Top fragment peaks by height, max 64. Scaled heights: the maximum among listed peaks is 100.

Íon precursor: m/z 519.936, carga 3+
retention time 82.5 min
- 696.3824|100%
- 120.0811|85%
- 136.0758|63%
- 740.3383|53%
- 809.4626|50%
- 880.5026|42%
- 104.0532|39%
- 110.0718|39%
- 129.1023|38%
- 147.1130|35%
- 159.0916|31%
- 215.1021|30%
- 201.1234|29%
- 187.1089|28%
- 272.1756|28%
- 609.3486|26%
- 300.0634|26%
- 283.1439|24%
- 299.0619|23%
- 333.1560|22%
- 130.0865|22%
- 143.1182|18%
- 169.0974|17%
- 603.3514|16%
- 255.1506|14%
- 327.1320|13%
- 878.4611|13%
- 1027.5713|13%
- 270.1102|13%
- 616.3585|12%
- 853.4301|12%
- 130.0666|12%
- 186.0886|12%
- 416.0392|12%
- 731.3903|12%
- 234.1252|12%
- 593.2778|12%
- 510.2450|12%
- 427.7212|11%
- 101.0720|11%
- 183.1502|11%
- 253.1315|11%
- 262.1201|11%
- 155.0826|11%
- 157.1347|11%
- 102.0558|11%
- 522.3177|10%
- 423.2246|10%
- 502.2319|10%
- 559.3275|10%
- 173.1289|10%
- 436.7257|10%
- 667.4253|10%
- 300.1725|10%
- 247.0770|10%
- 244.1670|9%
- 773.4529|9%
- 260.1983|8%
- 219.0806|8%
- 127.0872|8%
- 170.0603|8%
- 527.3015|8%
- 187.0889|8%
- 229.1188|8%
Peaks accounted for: 147.1130 y1 +K, 260.1983 y2 +L, 616.3585 y5 +CPR, 731.3903 y6 +D, 878.4611 y7 +F, 129.1023 y1-H2O, 130.0865 y1-NH3, 300.1725 y5-NH3 2+, 283.1439 a2, 101.0720 Q immonium, 120.0811 F immonium, 136.0758 Y immonium
Candidate sequences:
1. YFQQIFDCPRLK - probable, 90%
Formula: C73H108N18O18S
Calculated monoisotopic mass: 1556.7810 Da
Protein match: SWI/SNF-related matrix-associated actin-dependent regulator of chromatin subfamily D member 3 (Smarcd3, Q6P9Z1)
Position in protein: 310-321
Protein's organism: Mus musculus
Precursor neutral mass: 1556.786 Da

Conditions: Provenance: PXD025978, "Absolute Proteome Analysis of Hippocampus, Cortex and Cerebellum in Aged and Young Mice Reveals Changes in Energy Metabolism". This one is from Mus musculus. Conditions of this sample: strain: C57BL/10J; extract: SDS lysate, MED FASP LysC and trypsin digest. Protease for the digest: trypsin. Peptides were fragmented with HCD and the spectra were recorded on Q Exactive HF.